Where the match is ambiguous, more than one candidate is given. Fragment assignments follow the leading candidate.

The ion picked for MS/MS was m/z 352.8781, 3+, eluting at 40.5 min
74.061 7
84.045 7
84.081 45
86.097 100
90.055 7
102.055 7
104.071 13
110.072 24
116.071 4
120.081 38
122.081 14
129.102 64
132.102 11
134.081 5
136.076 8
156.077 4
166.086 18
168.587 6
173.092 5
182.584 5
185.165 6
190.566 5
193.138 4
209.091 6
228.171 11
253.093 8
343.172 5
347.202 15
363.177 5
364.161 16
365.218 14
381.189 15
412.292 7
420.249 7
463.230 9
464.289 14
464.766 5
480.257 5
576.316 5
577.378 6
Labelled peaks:
  166.086 y1 +F
  365.218 y3 +KA
  464.289 y4 +V
  464.766 y8^2
  381.189 b3 +KDH
  480.257 b4 +V
  363.177 b3-H2O
  364.161 b3-NH3
  182.584 b3-NH3^2
  463.230 b4-NH3
  576.316 b5-NH3
  347.202 parent-NH3^3
  228.171 internal-VK
  253.093 internal-DH
  412.292 internal-LVKA
  84.081 immonium K-NH3
  86.097 immonium L/I
  110.072 immonium H
  120.081 immonium F
Candidate sequences:
#1 KDHVLVKAF - 0.99
Mods: none
Molecular formula: C50H81N13O12
Theoretical neutral mass: 1055.6128 Da
Bond coverage: 6 of 8
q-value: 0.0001
From protein: General transcription factor 3C polypeptide 1 (GTF3C1, Q12789)
Protein's organism: Homo sapiens

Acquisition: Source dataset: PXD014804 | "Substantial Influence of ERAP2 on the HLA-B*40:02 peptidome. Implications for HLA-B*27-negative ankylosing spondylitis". Species sampled: Homo sapiens. Conditions of this sample: strain: HMy2.C1R transfected with HLA-B*40:02; material: B lymphoblastoid cells; extract: HLA class I-bound peptides (W6/32 immunoaffinity, acid elution). The peptides were not produced by a protease digestion step. Precursors were fragmented using HCD; instrument: Q Exactive.